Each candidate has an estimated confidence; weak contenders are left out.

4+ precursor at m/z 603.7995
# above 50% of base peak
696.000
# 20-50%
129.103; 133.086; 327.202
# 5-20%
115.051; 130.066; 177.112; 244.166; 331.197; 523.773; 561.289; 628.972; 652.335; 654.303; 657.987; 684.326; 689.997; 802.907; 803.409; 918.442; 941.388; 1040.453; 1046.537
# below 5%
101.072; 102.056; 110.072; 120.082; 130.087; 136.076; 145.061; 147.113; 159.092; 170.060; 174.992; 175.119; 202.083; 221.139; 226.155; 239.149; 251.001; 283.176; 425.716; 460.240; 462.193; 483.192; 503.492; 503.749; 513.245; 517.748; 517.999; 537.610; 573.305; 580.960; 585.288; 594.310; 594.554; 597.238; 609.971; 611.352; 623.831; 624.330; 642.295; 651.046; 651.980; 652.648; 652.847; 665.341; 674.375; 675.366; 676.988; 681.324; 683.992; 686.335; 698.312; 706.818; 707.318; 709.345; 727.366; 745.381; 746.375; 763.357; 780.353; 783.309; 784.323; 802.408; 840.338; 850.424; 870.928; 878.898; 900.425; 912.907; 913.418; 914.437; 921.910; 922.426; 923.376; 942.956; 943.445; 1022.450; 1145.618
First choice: (+42.01)-KRGGSGSHNWGTVKDELTESPK - fairly high, 90%
Elemental formula: C102H162N32O36
Calculated mass: 2411.1829 Da
Precursor mass error: -5.8 ppm
Intensity explained: 54%
Backbone bonds with an ion: 20 of 21
Protein match: SERPINE1 mRNA-binding protein 1 (SERBP1, Q8NC51)
Position in protein: 215-236
Neutral mass: 2411.169 Da
Explained peaks:
E immonium: 102.056
H immonium: 110.072
int. GG: 115.051
y1-H2O: 129.103
y1-NH3: 130.087
int. GS: 145.061
y1: 147.113
W immonium: 159.092
int. GGS: 202.083
y2-H2O: 226.155
y2: 244.166
y3: 331.197
y4: 460.240
y9²⁺: 523.773
y5: 561.289
y10²⁺: 573.305
y15³⁺: 580.960
y16³⁺: 609.971
y11²⁺: 623.831
y11²⁺ 13C: 624.330
y17³⁺: 628.972
y12²⁺: 652.335
y18³⁺: 657.987
y6: 674.375
y19³⁺: 676.988
y20³⁺: 696.000
y13²⁺: 745.381
y14²⁺: 802.408
y14²⁺ 13C: 802.907
y7: 803.409
y15²⁺: 870.928
y8-H2O: 900.425
y16²⁺: 914.437
y8: 918.442
y17²⁺: 942.956
y9: 1046.537
y10: 1145.618

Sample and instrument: Sample source (organism): Homo sapiens. The sample: extract: K-GG peptide immunoprecipitation; treatment: none. Fragmented using HCD.